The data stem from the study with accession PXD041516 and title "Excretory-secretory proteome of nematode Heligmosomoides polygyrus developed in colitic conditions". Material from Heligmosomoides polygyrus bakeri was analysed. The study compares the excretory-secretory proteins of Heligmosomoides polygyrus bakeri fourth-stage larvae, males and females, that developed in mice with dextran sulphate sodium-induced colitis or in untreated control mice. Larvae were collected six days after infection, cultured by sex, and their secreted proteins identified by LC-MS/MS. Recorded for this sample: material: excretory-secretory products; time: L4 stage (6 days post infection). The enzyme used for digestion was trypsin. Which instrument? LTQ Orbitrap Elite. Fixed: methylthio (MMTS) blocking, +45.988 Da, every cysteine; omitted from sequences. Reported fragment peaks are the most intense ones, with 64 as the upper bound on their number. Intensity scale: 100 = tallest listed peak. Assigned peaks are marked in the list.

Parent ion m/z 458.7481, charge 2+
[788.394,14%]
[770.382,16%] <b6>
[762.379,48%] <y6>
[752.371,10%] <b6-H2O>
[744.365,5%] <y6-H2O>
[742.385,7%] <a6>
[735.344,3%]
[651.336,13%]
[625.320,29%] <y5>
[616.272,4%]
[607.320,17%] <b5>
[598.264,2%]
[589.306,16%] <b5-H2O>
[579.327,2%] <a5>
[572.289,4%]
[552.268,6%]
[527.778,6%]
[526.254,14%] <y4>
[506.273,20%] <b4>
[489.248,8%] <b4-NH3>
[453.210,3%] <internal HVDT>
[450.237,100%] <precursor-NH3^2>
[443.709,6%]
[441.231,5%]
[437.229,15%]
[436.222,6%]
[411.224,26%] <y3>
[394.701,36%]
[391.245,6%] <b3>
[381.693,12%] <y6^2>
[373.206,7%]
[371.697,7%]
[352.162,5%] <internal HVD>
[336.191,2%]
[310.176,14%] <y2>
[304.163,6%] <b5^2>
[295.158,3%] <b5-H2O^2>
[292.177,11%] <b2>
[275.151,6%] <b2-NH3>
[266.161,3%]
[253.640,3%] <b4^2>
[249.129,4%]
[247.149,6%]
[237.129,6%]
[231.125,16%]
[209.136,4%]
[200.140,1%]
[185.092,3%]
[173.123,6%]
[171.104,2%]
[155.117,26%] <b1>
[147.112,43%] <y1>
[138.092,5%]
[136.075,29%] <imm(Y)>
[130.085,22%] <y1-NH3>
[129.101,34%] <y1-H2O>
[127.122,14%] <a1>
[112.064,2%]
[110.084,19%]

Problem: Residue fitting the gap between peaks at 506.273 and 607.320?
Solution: The residue mass of threonine (T) is 101.048, which matches the gap of 101.047.

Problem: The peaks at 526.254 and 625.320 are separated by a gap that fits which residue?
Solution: Subtraction gives 99.066, which matches the residue mass of valine (V) (99.068).

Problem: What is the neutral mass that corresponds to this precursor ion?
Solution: From (m/z − 1.00728) × 2 we get 915.482 Da.

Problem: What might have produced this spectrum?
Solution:
* (+26)-KHVDTYK (0.90)

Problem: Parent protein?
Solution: Fatty-acid and retinol-binding protein 1 (Q962H2), residues 136 to 142; number of other genes with the same peptide: 1.

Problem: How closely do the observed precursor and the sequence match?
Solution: A theoretical m/z of 458.7480 puts the error at +0.3 ppm.

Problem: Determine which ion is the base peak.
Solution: That's precursor-NH3^2 at m/z 450.237, in other words the whole peptide after loss of ammonia.